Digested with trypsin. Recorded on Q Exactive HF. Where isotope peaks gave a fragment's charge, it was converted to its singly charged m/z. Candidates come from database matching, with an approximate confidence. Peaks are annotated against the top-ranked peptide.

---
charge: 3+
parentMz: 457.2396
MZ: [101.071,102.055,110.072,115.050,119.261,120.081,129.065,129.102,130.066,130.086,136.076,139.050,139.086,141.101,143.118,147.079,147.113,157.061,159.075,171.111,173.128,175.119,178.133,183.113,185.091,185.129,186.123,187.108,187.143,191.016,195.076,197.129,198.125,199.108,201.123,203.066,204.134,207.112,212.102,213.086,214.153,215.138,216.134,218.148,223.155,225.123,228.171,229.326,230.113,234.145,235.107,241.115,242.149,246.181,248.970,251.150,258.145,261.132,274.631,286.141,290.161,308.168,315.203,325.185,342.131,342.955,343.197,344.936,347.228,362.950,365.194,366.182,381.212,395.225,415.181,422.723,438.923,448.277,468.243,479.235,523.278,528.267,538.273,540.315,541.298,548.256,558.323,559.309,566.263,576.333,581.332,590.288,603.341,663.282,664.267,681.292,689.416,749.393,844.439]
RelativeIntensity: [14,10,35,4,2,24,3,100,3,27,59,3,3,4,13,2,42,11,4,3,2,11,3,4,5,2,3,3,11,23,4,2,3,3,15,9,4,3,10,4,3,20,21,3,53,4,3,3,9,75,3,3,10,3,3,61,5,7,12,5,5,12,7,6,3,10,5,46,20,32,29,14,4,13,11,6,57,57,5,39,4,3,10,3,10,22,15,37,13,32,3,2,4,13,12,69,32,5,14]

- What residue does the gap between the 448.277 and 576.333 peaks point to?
  A gap of 128.056 fits glutamine (Q), residue mass 128.059.

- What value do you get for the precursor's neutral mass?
  1368.697 Da; that is (m/z − 1.00728) times 3.

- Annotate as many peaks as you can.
  y1 (147.113), y2 (234.145), y3 (347.228), y4 (448.277), y5 (576.333), y6 (689.416), b2 (251.150), b3 (308.168), b4 (365.194), b5 (479.235), b6 (566.263), b7 (681.292), y1-H2O (129.102), y1-NH3 (130.086), y2-H2O (216.134), y5-H2O (558.323), y5-NH3 (559.309), b3-H2O (290.161), b6-H2O (548.256), b6-H2O++ (274.631), b7-H2O (663.282), b7-NH3 (664.267), a2 (223.155), a6 (538.273), internal GG (115.050), internal IG-CO (143.118), internal IG (171.111), internal LS-CO (173.128), internal LS-H2O (183.113), internal TL-CO (187.143), internal TL-H2O (197.129), internal LS (201.123), internal SD (203.066), internal QT-H2O (212.102), internal LQ-CO (214.153), internal TL (215.138), internal QT (230.113), internal LQ (242.149), internal LQT-H2O (325.185), internal LQT (343.197), imm(Q) (101.071), imm(H) (110.072)

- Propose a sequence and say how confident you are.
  {"HIGGNSDLQTLSK": "very strong, 99%"}